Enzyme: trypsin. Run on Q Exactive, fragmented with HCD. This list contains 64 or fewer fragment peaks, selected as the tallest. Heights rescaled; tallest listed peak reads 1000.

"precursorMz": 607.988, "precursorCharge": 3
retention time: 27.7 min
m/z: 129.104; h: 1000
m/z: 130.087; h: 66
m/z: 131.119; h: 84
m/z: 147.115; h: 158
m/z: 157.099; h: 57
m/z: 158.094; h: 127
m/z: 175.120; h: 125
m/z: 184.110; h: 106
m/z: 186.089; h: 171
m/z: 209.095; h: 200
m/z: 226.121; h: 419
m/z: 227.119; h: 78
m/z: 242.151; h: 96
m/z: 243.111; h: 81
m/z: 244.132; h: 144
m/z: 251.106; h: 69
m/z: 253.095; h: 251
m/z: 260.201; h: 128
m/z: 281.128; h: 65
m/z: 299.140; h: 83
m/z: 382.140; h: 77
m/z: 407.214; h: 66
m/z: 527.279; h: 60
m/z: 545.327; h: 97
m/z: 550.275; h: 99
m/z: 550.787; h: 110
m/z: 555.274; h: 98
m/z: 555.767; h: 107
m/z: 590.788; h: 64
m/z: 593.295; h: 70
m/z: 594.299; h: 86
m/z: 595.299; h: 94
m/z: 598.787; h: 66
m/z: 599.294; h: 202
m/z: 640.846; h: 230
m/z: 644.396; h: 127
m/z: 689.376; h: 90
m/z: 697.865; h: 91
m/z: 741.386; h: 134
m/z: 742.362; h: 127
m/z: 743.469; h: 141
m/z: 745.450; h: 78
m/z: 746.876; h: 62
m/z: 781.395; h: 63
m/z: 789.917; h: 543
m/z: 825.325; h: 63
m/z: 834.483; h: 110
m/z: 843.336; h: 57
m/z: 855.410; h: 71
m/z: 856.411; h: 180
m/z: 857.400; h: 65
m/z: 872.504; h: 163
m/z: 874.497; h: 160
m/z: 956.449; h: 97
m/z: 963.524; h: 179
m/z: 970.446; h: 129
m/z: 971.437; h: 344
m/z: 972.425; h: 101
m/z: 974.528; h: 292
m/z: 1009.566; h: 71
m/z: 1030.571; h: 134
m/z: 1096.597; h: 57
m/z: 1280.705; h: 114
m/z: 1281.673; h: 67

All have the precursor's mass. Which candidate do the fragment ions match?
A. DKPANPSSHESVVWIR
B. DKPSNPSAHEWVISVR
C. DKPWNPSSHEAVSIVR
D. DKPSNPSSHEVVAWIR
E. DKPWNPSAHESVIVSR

Answer: D (DKPSNPSSHEVVAWIR).

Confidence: very high, 99%
Assigned peaks: y1-NH3 at 158.094; y1 at 175.120; b2-H2O at 226.121; b2 at 244.132; PSN-H2O internal at 281.128; PSN internal at 299.140; y4 at 545.327; y11^2+ at 640.846; y5 at 644.396; y12^2+ at 697.865; y13^2+ at 741.386; y6 at 743.469; y14-NH3^2+ at 781.395; y14^2+ at 789.917; y7 at 872.504; y8 at 1009.566; y9 at 1096.597; y11 at 1280.705